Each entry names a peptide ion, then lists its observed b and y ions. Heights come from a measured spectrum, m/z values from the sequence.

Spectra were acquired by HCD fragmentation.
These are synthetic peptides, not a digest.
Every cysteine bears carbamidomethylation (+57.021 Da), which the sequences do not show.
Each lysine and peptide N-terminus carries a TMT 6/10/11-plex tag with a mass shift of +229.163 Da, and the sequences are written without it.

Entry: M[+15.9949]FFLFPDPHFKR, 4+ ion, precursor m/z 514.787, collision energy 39
175.119 ... 20 <y1>
305.190 ... 10 <y5^3+>
340.226 ... 10 <y3^2+>
375.884 ... 20 <y7^3+>
377.206 ... 90 <b1>
408.756 ... 30 <y4^2+>
457.282 ... 1000 <y5^2+>
524.274 ... 160 <b2>
563.322 ... 180 <y7^2+>
636.856 ... 50 <y8^2+>
671.342 ... 110 <b3>
693.398 ... 20 <y9^2+>
784.427 ... 70 <b4>

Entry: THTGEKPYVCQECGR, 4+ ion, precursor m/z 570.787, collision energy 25
175.119 ... 160 <y1>
232.140 ... 80 <y2>
234.642 ... 140 <b2^2+>
285.166 ... 160 <b3^2+>
313.677 ... 130 <b4^2+>
331.218 ... 60 <b1>
371.554 ... 770 <b6^3+>
378.198 ... 280 <b5^2+>
392.171 ... 210 <y3>
403.905 ... 340 <b7^3+>
405.155 ... 120 <y6^2+>
458.259 ... 640 <b8^3+>
468.277 ... 260 <b2>
491.282 ... 230 <b9^3+>
521.214 ... 330 <y4>
544.625 ... 60 <b10^3+>
556.827 ... 1000 <b6^2+>

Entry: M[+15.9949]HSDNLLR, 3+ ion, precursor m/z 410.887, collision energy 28
175.119 ... 413 <y1>
257.636 ... 554 <b2^2+>
258.169 ... 22 <y4^2+>
288.203 ... 370 <y2>
301.152 ... 283 <b3^2+>
358.665 ... 359 <b4^2+>
359.198 ... 54 <y6^2+>
377.206 ... 196 <b1>
401.287 ... 380 <y3>
415.687 ... 380 <b5^2+>
427.728 ... 98 <y7^2+>
472.229 ... 109 <b6^2+>
514.265 ... 272 <b2>
515.330 ... 1000 <y4>
528.771 ... 11 <b7^2+>
601.297 ... 11 <b3>
630.357 ... 772 <y5>
716.323 ... 11 <b4>
717.389 ... 674 <y6>
830.366 ... 22 <b5>
854.448 ... 22 <y7>

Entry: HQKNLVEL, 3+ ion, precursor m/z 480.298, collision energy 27
132.102 ... 148 <y1>
248.147 ... 37 <b2^2+>
261.145 ... 74 <y2>
367.229 ... 62 <b1>
426.776 ... 86 <b3^2+>
483.798 ... 272 <b4^2+>
540.340 ... 827 <b5^2+>
589.874 ... 1000 <b6^2+>
654.395 ... 543 <b7^2+>

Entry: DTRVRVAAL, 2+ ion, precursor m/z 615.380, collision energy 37
132.102 ... 20 <y1>
203.139 ... 40 <y2>
345.197 ... 200 <b1>
429.261 ... 70 <b5^2+>
443.285 ... 1000 <y8^2+>
478.796 ... 20 <b6^2+>
514.314 ... 50 <b7^2+>
549.833 ... 150 <b8^2+>
602.346 ... 20 <b3>
628.414 ... 50 <y6>
885.563 ... 90 <y8>

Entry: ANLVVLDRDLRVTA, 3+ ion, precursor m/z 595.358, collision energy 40
191.103 ... 180 <y2>
290.171 ... 20 <y3>
301.207 ... 130 <b1>
415.250 ... 470 <b2>
415.746 ... 410 <y7^2+>
446.272 ... 40 <y4>
528.334 ... 1000 <b3>
555.845 ... 70 <b8^2+>
559.356 ... 790 <y5>
579.336 ... 40 <y10^2+>
613.359 ... 690 <b9^2+>
627.403 ... 650 <b4>
628.870 ... 20 <y11^2+>
669.901 ... 100 <b10^2+>
674.383 ... 100 <y6>
685.412 ... 20 <y12^2+>
726.471 ... 280 <b5>
742.433 ... 80 <y13^2+>
747.951 ... 30 <b11^2+>
830.484 ... 60 <y7>
839.555 ... 30 <b6>
954.582 ... 110 <b7>

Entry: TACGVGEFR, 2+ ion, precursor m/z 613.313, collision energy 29
175.119 ... 180 <y1>
322.187 ... 900 <y2>
331.218 ... 110 <b1>
402.255 ... 90 <b2>
508.251 ... 20 <y4>
562.286 ... 60 <b3>
619.307 ... 80 <b4>
664.341 ... 70 <y6>
718.376 ... 190 <b5>
775.397 ... 110 <b6>
824.372 ... 90 <y7>
895.409 ... 160 <y8>
904.440 ... 1000 <b7>
1051.508 ... 110 <b8>

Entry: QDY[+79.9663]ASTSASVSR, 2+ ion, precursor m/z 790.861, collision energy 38
175.119 ... 730 <y1>
262.151 ... 340 <y2>
358.229 ... 650 <b1>
361.219 ... 150 <y3>
448.251 ... 240 <y4>
473.256 ... 1000 <b2>
519.289 ... 180 <y5>
606.321 ... 190 <y6>
707.368 ... 210 <y7>
716.285 ... 170 <b3>
787.323 ... 290 <b4>
794.400 ... 210 <y8>
865.437 ... 140 <y9>
874.355 ... 120 <b5>
975.402 ... 70 <b6>
1062.434 ... 40 <b7>
1108.467 ... 290 <y10>
1133.471 ... 60 <b8>
1220.503 ... 50 <b9>
1223.494 ... 210 <y11>
1406.604 ... 110 <b11>

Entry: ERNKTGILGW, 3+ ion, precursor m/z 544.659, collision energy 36
205.097 ... 586 <y1>
258.161 ... 61 <b2^2+>
262.119 ... 737 <y2>
315.182 ... 40 <b3^2+>
359.213 ... 61 <b1>
375.203 ... 61 <y3>
488.287 ... 10 <y4>
493.811 ... 71 <b4^2+>
515.314 ... 40 <b2>
544.335 ... 1000 <b5^2+>
572.846 ... 565 <b6^2+>
629.388 ... 950 <b7^2+>
637.383 ... 212 <y9^2+>
685.930 ... 465 <b8^2+>
714.440 ... 414 <b9^2+>
1117.657 ... 40 <y8>
1144.684 ... 20 <b6>
1257.768 ... 20 <b7>
1273.758 ... 20 <y9>